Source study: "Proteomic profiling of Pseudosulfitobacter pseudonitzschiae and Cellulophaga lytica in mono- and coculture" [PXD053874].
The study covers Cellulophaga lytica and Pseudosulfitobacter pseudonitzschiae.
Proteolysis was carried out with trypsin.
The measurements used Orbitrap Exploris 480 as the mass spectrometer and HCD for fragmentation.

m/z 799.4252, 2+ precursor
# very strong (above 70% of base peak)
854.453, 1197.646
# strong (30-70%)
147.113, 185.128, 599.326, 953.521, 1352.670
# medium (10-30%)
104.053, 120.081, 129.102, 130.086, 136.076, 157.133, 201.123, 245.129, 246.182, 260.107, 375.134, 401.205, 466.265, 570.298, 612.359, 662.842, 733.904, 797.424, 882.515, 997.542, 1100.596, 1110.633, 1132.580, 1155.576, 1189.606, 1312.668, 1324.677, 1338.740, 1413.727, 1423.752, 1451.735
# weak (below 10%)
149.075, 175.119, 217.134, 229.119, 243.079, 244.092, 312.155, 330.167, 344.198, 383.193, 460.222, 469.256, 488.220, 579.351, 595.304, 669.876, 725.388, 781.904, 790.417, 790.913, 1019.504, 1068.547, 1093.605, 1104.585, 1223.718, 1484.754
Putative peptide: MQDILDRFLGYVK (0.99)
Modified residues: none
Elemental formula: C73H116N18O20S
Precursor mass error: +1.5 ppm
Bond coverage: 11 of 12
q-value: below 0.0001
Source protein: Peptidase T (pepT, F0RG00)
Organism: Cellulophaga lytica
Residues the ladder does not order: R7-F8
Peak assignments: {"imm M": 104.05, "imm F": 120.08, "y1-H2O": 129.10, "y1-NH3": 130.09, "imm Y": 136.08, "y1": 147.11, "internal DI-CO": 201.12, "internal DI": 229.12, "b2-NH3": 243.08, "internal QD": 244.09, "y2": 246.18, "b2": 260.11, "b3": 375.13, "a4": 460.22, "y4": 466.27, "b4": 488.22, "y5": 579.35, "b10^2+": 595.30, "y10^2+": 612.36, "y11^2+": 669.88, "y12-NH3^2+": 725.39, "y12^2+": 733.90, "parent-H2O^2+": 790.42, "parent-NH3^2+": 790.91, "y7": 882.52, "y8": 997.54, "b8": 1019.50, "y9-NH3": 1093.61, "a9": 1104.59, "y9": 1110.63, "b9": 1132.58, "b10": 1189.61, "y10": 1223.72, "a11": 1324.68, "y11": 1338.74, "b11": 1352.67, "a12": 1423.75, "b12": 1451.74}